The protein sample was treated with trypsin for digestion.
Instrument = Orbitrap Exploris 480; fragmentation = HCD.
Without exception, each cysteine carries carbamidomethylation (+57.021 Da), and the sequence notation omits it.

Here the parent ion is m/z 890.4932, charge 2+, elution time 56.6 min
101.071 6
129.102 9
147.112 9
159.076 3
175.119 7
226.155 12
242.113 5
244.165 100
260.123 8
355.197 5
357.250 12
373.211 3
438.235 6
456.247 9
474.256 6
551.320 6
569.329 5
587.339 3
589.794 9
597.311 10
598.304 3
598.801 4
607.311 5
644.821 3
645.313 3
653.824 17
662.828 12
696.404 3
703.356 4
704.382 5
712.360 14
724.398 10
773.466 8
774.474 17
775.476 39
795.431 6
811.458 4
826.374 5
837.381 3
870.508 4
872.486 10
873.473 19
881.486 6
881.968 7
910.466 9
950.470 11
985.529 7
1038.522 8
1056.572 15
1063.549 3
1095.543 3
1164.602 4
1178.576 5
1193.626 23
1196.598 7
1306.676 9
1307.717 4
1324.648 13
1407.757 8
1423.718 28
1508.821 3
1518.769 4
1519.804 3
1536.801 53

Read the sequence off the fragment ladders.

The uncharged mass of the precursor at m/z 890.4932 (2+) is 1778.972 Da.

y series, C-terminal residue first, counted from water plus a proton (19.018):
y1 147.112: +128.094 = K
y2 244.165: +97.053 = P
y3 357.250: +113.085 = L/I
y? 870.508: +513.258 = an open gap
y? 985.529: +115.021 = D
y? 1056.572: +71.043 = A
y? 1193.626: +137.054 = H
y? 1407.757: +214.131 = perhaps L/I + T (order unknown)
Last y -> MH+ (whole peptide): 372.22 = an open gap

b series (read from the N-terminus; start 1.007, a proton):
b2 159.076: +158.069 = perhaps A + S, or G + T (order unknown)
b3 260.123: +101.047 = T
b4 373.211: +113.088 = L/I
b5 474.256: +101.045 = T
b6 587.339: +113.083 = L/I
b7 724.398: +137.059 = H
b8 795.431: +71.033 = A
b9 910.466: +115.035 = D
b10 1038.522: +128.056 = Q
b11 1095.543: +57.021 = G
b12 1196.598: +101.055 = T
b13 1324.648: +128.050 = Q
b14 1423.718: +99.070 = V
b15 1536.801: +113.083 = L/I
Gap between the last b ion and the whole peptide (MH+, less water): 225.17 = perhaps K + P (order unknown)

Combined: [158.069]TLTLHADQGTQVLPK. These steps give only the mass of each gap. L stands for leucine or isoleucine, which have the same mass.

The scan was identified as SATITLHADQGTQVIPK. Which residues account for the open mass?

- SA: calculated 158.069, observed 158.069
Total: 1778.953 Da calculated, 1778.972 Da from the precursor.

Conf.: probable, 90%
Peak labels: 101.071 = imm(Q); 129.102 = y1-H2O; 147.112 = y1; 159.076 = b2; 226.155 = y2-H2O; 242.113 = b3-H2O; 244.165 = y2; 260.123 = b3; 355.197 = b4-H2O; 357.250 = y3; 373.211 = b4; 456.247 = b5-H2O; 474.256 = b5; 569.329 = b6-H2O; 587.339 = b6; 589.794 = b12-H2O²⁺; 597.311 = y11²⁺; 598.801 = b12²⁺; 653.824 = b13-H2O²⁺; 662.828 = b13²⁺; 696.404 = a7; 703.356 = b14-H2O²⁺; 704.382 = y13²⁺; 712.360 = b14²⁺; 724.398 = b7; 795.431 = b8; 870.508 = y8; 881.486 = p-H2O²⁺; 881.968 = p-NH3²⁺; 910.466 = b9; 985.529 = y9; 1038.522 = b10; 1056.572 = y10; 1095.543 = b11; 1178.576 = b12-H2O; 1193.626 = y11; 1196.598 = b12; 1324.648 = b13; 1407.757 = y13; 1423.718 = b14; 1536.801 = b15